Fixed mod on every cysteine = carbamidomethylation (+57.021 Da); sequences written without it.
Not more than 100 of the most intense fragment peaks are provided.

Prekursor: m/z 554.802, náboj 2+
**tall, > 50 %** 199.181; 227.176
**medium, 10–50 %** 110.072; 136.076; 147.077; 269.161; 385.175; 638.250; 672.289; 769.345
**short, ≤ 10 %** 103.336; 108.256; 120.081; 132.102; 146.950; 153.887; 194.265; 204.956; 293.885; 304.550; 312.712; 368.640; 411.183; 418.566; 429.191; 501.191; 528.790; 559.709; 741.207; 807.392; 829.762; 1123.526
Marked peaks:
m/z 132.102: y1+ +L
m/z 269.161: y2+ +H
m/z 429.191: y3+ +C
m/z 672.289: y5+ +GW
m/z 769.345: y6+ +P
m/z 385.175: y6++
m/z 227.176: b2+ +LL
m/z 411.183: y3-H2O+
m/z 199.181: a2+
m/z 501.191: PGWC internal
m/z 638.250: PGWCH internal
m/z 110.072: immonium H
Candidates:
1. LLLPGWCHL - high, 99%
Modifications: only the fixed ones
Elemental formula: C53H81N13O11S
Calculated monoisotopic mass: 1107.5899 Da
Matched intensity: 70%
Backbone bonds with an ion: 6 of 8
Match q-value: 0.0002
Source protein: Neurochondrin (NCDN, Q9UBB6)
Position in protein: 463-471
Measured neutral mass: 1107.589 Da
Peptide ends: one end was not made by the enzyme
Residues the ladder does not order: G5-W6

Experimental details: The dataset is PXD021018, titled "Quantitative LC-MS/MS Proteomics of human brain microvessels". The sample material stems from Homo sapiens. The sample: material: brain microvessels; extract: tryptic peptides (FASP). The peptides come from proteins digested with trypsin. MS2 spectra: HCD, acquired on Q Exactive HF.